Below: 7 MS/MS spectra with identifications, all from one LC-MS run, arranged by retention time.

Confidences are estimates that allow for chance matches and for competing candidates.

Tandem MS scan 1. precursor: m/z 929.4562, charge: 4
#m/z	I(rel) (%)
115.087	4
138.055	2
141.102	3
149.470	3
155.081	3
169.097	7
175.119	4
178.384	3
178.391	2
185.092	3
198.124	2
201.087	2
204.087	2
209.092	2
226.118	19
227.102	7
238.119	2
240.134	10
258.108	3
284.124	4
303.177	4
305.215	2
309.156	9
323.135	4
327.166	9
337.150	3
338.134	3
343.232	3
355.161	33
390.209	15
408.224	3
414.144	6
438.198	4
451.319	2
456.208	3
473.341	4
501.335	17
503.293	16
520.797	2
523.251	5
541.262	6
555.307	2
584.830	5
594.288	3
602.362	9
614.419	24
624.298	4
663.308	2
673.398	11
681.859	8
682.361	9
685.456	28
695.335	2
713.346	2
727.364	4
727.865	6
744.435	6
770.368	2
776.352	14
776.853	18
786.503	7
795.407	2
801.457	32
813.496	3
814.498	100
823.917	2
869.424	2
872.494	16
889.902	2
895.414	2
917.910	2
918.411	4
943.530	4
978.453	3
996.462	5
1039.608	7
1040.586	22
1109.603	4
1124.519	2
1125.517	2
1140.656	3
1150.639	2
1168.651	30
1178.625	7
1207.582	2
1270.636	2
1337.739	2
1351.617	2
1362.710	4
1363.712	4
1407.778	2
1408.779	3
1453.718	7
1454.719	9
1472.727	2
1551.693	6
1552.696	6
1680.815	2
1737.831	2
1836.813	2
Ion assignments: 175.12 (y1 +R) | 303.18 (y2 +Q) | 390.21 (y3 +S) | 503.29 (y4 +L) | 602.36 (y5 +V) | 673.40 (y6 +A) | 744.44 (y7 +A) | 801.46 (y8 +G) | 872.49 (y9 +A) | 943.53 (y10 +A) | 1040.59 (y11 +P) | 520.80 (y11 2+) | 1207.58 (y12 +S[Phospho]) | 1551.69 (y15 +PSC[Carbamidomethyl]) | 776.35 (y15 2+) | 917.91 (y18 2+ +GPE) | 501.34 (b2 +[TMTpro]-PV) | 614.42 (b3 +L) | 685.46 (b4 +A) | 814.50 (b5 +E) | 1039.61 (b7 +PQ) | 1168.65 (b8 +E) | 1407.78 (b11 +PAA) | 1109.60 (y12-H3PO4) | 555.31 (y12-H3PO4 2+) | 1453.72 (y15-H3PO4) | 727.36 (y15-H3PO4 2+) | 1150.64 (b8-H2O) | 473.34 (a2) | 786.50 (a5) | 1140.66 (a8) | 141.10 (int(PA-CO)) | 155.08 (int(GP)) | 169.10 (int(PA)) | 185.09 (int(PS)) | 198.12 (int(PQ-CO)) | 201.09 (int(AE)) | 209.09 (int(EP-H2O)) | 226.12 (int(PQ)) | 227.10 (int(EP)) | 240.13 (int(PAA)) | 258.11 (int(QE)) | 284.12 (int(GPE)) | 327.17 (int(PAAS)) | 337.15 (int(EPQ-H2O)) | 355.16 (int(EPQ)) | 523.25 (int(PQEPA)) | 541.26 (int(PAASVD)) | 594.29 (int(PQEPAA)) | 305.22 (tag ion) | 727.87 (y15-H3PO4 2+ isotope) | 776.85 (y15 2+ isotope) | 1408.78 (b11 isotope) | 1454.72 (y15-H3PO4 isotope) | 1552.70 (y15 isotope)
Sequence: [TMTpro]-PVLAEPQEPAASVDTAGPEPSC[Carbamidomethyl]S[Phospho]PAAGAAVLSQR
Assignment confidence: almost certain

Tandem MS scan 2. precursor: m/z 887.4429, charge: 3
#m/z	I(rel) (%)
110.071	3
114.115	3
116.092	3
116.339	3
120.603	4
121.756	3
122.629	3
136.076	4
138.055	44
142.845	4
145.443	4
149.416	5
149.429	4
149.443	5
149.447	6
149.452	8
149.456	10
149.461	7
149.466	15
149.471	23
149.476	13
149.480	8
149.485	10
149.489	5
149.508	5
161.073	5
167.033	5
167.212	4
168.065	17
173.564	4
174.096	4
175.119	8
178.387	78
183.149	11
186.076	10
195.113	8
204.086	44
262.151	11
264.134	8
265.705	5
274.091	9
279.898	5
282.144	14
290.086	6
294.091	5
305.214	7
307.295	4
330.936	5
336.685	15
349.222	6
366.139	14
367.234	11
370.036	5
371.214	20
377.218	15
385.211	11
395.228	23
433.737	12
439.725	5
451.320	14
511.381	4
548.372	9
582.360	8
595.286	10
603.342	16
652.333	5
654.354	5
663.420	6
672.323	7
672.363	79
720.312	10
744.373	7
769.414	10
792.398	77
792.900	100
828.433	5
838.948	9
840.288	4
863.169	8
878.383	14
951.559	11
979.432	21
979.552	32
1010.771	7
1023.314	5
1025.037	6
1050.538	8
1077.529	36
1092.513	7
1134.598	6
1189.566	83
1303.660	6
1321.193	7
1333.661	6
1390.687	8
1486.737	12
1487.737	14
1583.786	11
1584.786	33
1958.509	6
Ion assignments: 175.12 (y1 +R) | 262.15 (y2 +S) | 720.31 (y6) | 878.38 (y8 +GT) | 979.43 (y9 +T) | 1092.51 (y10 +L) | 1189.57 (y11 +P) | 595.29 (y11 2+) | 1486.74 (y14 +PSL) | 1583.79 (y15 +P) | 792.40 (y15 2+) | 603.34 (b3 +[TMTpro]-PSN) | 1077.53 (b7) | 672.36 (b4-H3PO4) | 769.41 (b5-H3PO4) | 979.55 (b7-H3PO4) | 264.13 (int(PPS-H2O)) | 282.14 (int(PPS)) | 395.23 (int(LPPS)) | 305.21 (tag ion) | 792.90 (y15 2+ isotope) | 1487.74 (y14 isotope)
Sequence: [TMTpro]-PSNS[Phospho]PPLPPSLPLTGTAEEESR
Assignment confidence: almost certain

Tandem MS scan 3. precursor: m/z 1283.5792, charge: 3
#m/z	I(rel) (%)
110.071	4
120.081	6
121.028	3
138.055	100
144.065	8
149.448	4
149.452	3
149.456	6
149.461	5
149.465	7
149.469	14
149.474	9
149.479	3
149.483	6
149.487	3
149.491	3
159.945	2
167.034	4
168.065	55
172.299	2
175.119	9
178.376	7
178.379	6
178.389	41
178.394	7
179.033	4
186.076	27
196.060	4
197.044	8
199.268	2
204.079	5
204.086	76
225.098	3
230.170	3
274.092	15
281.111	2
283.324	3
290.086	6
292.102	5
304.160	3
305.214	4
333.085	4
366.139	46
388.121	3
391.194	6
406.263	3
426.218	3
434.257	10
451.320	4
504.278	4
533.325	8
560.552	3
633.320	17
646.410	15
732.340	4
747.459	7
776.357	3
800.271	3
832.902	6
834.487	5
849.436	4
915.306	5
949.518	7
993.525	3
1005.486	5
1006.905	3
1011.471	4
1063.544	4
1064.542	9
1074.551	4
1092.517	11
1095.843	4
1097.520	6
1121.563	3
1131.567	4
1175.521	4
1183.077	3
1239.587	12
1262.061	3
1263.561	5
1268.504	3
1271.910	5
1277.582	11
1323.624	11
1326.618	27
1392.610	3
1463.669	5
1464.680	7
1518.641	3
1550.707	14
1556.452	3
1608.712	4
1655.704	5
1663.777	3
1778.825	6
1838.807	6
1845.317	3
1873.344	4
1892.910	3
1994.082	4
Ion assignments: 175.12 (y1 +R) | 304.16 (y2 +E) | 391.19 (y3 +S) | 504.28 (y4 +L) | 633.32 (y5 +E) | 1005.49 (y9) | 1092.52 (y10 +S) | 1239.59 (y11 +F) | 1326.62 (y12 +S) | 1463.67 (y13 +H) | 732.34 (y13 2+) | 1550.71 (y14 +S) | 1778.83 (y16 +DI) | 1392.61 (y26 2+) | 434.26 (b1 +[TMTpro]-E) | 533.33 (b2 +V) | 646.41 (b3 +I) | 747.46 (b4 +T) | 834.49 (b5 +S) | 949.52 (b6 +D) | 1064.54 (b7 +D) | 1121.56 (b8 +G) | 1323.62 (b10 +SD) | 1655.70 (b13 +C[Carbamidomethyl]GD) | 406.26 (a1) | 1277.58 (precursor-NH3 3+) | 333.09 (int(DC[Carbamidomethyl]G)) | 110.07 (H immonium) | 120.08 (F immonium) | 305.21 (tag ion) | 1464.68 (y13 isotope)
Sequence: [TMTpro]-EVITSDDGSDC[Carbamidomethyl]GDATELDISHSFSGSLDELSER picked at isotope +1
Assignment confidence: almost certain

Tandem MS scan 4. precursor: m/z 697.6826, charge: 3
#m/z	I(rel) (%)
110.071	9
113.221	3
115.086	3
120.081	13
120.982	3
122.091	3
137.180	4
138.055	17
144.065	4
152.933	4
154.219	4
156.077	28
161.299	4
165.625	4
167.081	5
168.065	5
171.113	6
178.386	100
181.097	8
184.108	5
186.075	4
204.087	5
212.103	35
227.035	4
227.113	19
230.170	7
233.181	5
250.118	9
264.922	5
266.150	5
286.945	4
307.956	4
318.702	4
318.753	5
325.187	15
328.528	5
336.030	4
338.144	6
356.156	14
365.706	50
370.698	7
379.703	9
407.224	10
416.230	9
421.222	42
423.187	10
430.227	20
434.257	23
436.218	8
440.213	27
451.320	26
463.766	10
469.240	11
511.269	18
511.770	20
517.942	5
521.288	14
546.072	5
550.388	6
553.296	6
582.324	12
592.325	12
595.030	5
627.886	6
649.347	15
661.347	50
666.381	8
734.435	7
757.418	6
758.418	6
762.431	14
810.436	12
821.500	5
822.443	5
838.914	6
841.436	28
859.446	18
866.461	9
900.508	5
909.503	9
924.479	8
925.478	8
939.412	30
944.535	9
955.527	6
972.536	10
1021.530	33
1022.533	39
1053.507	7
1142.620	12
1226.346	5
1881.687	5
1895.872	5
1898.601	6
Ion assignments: 156.08 (y1 +H) | 227.11 (y2 +A) | 356.16 (y3 +E) | 469.24 (y4 +L) | 582.32 (y5 +L) | 810.44 (y7 +LD) | 924.48 (y8 +N) | 1021.53 (y9 +P) | 511.27 (y9 2+) | 434.26 (b1 +[TMTpro]-E) | 521.29 (b2 +S) | 592.33 (b3 +A) | 338.14 (y3-H2O) | 661.35 (b4-H3PO4) | 859.45 (b6-H3PO4) | 939.41 (b6-H2O) | 972.54 (b7-H3PO4) | 325.19 (int(IPN)) | 440.21 (int(PNLD)) | 553.30 (int(PNLDL)) | 666.38 (int(PNLDLL)) | 110.07 (H immonium) | 511.77 (y9 2+ isotope) | 925.48 (y8 isotope) | 1022.53 (y9 isotope)
Sequence: [TMTpro]-ESAS[Phospho]PTIPNLDLLEAH
Assignment confidence: almost certain

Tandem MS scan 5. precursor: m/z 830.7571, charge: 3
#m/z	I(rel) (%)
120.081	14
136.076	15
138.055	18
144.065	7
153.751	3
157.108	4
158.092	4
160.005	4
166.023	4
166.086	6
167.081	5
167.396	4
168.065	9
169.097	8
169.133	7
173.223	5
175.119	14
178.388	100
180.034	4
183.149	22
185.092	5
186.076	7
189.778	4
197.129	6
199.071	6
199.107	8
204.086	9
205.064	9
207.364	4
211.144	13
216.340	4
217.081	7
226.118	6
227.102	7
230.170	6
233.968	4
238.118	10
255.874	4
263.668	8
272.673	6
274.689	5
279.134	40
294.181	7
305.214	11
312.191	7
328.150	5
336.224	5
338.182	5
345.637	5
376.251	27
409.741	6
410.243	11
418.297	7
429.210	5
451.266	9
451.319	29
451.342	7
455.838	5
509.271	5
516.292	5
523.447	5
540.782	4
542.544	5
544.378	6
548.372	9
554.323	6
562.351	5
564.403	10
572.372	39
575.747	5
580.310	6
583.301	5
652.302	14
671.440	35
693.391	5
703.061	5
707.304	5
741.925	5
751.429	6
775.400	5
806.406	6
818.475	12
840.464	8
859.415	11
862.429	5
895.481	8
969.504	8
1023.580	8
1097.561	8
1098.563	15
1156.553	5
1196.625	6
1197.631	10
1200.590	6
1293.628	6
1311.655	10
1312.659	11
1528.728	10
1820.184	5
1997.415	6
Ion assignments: 175.12 (y1 +R) | 338.18 (y2 +Y) | 451.27 (y3 +I) | 580.31 (y4 +E) | 693.39 (y5 +L) | 840.46 (y6 +F) | 969.50 (y7 +E) | 1097.56 (y8 +Q) | 1196.63 (y9 +V) | 1311.66 (y10 +D) | 376.25 (b1 +[TMTpro]-A) | 572.37 (b3 +PV) | 671.44 (b4 +V) | 818.48 (b5 +M[Oxidation]) | 1293.63 (b10) | 157.11 (y1-H2O) | 158.09 (y1-NH3) | 544.38 (a3) | 120.08 (F immonium) | 136.08 (Y immonium) | 305.21 (tag ion) | 1098.56 (y8 isotope) | 1197.63 (y9 isotope) | 1312.66 (y10 isotope)
Sequence: [TMTpro]-APVVM[Oxidation]GSSEDVQEFLEIYR picked at isotope +1
Assignment confidence: almost certain

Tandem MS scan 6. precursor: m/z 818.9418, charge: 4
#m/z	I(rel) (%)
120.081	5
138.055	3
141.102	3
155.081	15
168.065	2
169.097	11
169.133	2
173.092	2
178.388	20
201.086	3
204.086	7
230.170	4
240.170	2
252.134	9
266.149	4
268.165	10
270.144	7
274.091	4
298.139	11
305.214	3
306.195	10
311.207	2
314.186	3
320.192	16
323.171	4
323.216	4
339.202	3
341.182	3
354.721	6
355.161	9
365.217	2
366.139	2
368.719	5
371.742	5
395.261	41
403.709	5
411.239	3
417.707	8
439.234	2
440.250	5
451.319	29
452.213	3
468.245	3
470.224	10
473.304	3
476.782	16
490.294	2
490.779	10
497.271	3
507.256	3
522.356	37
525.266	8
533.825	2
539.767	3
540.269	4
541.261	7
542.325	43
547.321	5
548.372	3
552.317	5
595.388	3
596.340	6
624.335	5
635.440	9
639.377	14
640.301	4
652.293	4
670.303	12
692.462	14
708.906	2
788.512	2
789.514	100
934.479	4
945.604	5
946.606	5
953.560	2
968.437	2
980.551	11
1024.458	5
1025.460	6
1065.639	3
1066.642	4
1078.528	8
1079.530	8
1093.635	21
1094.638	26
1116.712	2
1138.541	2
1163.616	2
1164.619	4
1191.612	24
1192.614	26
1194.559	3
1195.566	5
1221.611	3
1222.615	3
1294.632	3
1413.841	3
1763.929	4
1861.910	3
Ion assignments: 451.32 (y1 +K[TMTpro]) | 522.36 (y2 +A) | 635.44 (y3 +L) | 692.46 (y4 +G) | 789.51 (y5 +P) | 395.26 (y5 2+) | 945.60 (y7 +GV) | 473.30 (b2 +[TMTpro]-PA) | 640.30 (b3 +S[Phospho]) | 1078.53 (b7) | 1191.61 (b8 +L) | 542.33 (b3-H3PO4) | 639.38 (b4-H3PO4) | 980.55 (b7-H3PO4) | 1093.64 (b8-H3PO4) | 1163.62 (a8) | 141.10 (int(PA-CO)) | 155.08 (int(PG)) | 169.10 (int(PA)) | 173.09 (int(AT)) | 201.09 (int(AE)) | 252.13 (int(PAT-H2O)) | 268.17 (int(PGL)) | 270.14 (int(PAT)) | 298.14 (int(AEP)) | 339.20 (int(PGLA)) | 341.18 (int(PATA)) | 355.16 (int(PAEG)) | 439.23 (int(PPPF)) | 468.25 (int(PAEGL)) | 470.22 (int(PATAE)) | 525.27 (int(PAEGLG)) | 541.26 (int(PATAEA)) | 552.32 (int(PPPFL)) | 120.08 (F immonium) | 305.21 (tag ion) | 946.61 (y7 isotope) | 1079.53 (b7 isotope) | 1094.64 (b8-H3PO4 isotope) | 1192.61 (b8 isotope)
Sequence: [TMTpro]-PAS[Phospho]PPPFLPATAEAEPAEGLGVPGLAK[TMTpro]
Assignment confidence: highly likely

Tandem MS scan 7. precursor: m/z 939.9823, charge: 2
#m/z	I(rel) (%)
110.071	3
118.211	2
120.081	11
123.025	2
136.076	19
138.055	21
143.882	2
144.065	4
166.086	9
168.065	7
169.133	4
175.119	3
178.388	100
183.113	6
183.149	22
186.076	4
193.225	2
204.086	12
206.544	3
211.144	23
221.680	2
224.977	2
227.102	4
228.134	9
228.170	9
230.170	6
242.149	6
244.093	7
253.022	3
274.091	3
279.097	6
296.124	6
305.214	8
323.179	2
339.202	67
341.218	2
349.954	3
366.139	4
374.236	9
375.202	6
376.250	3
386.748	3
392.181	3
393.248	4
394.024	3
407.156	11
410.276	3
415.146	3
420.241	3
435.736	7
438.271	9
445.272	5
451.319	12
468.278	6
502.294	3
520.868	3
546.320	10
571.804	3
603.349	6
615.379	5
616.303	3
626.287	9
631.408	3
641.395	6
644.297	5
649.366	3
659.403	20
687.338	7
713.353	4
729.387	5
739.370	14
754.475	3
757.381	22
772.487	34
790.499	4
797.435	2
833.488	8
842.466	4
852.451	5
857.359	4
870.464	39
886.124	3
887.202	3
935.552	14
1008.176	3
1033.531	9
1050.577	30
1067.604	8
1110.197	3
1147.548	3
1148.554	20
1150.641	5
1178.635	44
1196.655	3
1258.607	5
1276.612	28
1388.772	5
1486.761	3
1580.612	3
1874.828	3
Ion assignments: 166.09 (y1 +F) | 603.35 (y5) | 644.30 (b3 +[TMTpro]-S[Phospho]AT) | 757.38 (b4 +L) | 870.46 (b5 +L) | 1033.53 (b6 +Y) | 1148.55 (b7 +D) | 1276.61 (b8 +Q) | 1486.76 (b10 +PL) | 375.20 (y3-H2O) | 445.27 (b2-H3PO4) | 546.32 (b3-H3PO4) | 626.29 (b3-H2O) | 659.40 (b4-H3PO4) | 739.37 (b4-H2O) | 772.49 (b5-H3PO4) | 852.45 (b5-H2O) | 935.55 (b6-H3PO4) | 1050.58 (b7-H3PO4) | 1178.64 (b8-H3PO4) | 1258.61 (b8-H2O) | 1388.77 (b10-H3PO4) | 616.30 (a3) | 729.39 (a4) | 842.47 (a5) | 339.20 (int(QPL)) | 341.22 (int(LQV)) | 392.18 (int(LYD)) | 407.16 (int(YDQ)) | 438.27 (int(PLQV)) | 120.08 (F immonium) | 136.08 (Y immonium) | 305.21 (tag ion)
Sequence: [TMTpro]-S[Phospho]ATLLYDQPLQVF
Assignment confidence: almost certain

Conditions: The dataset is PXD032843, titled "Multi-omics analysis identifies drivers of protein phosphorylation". Taxon: Mus musculus. The study asks which genetic factors drive protein phosphorylation across genetically diverse mice. Heart, kidney and liver from one male and one female mouse of each of 58 Collaborative Cross strains were profiled for proteins, phosphopeptides and transcripts. Phosphorylation QTL were mapped and mediation analysis identified kinases and other regulators. Each run is a TMT multiplex of many mice. Proteins were cut into peptides with trypsin. The data were collected using HCD fragmentation.